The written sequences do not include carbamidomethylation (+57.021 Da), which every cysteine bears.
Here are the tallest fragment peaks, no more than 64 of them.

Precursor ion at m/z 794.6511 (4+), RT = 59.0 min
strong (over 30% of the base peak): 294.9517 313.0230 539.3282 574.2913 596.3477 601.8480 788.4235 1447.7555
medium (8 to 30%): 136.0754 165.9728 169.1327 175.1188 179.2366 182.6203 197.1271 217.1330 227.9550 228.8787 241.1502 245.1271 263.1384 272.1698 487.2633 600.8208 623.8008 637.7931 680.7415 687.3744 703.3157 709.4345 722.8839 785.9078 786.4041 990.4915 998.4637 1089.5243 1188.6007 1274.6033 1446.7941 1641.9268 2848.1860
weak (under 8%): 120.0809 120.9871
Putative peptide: PAYSFHVTADGQMQPVPFPPDALIGPGIPR
Confidence: 0.90
Mods: none
Chemical formula: C147H219N37O40S
Monoisotopic mass: 3174.5961 Da
Share of listed intensity explained: 35%
Cleavages seen: 9 of 29
Protein match: Transducin-like enhancer protein 1 (TLE1, Q04724)
Location: 444-473
Protein's organism: Homo sapiens
Neutral mass: 3174.575 Da
Peak annotations: 120.0809 = Imm-F, 136.0754 = Imm-Y, 175.1188 = y1, 272.1698 = y2, 539.3282 = y5, 596.3477 = y6, 601.8480 = y12^2, 637.7931 = b12^2, 703.3157 = b6, 709.4345 = y7, 1446.7941 = y14

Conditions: Origin (species): Homo sapiens. The protein sample was treated with trypsin for digestion. Fragmentation by HCD.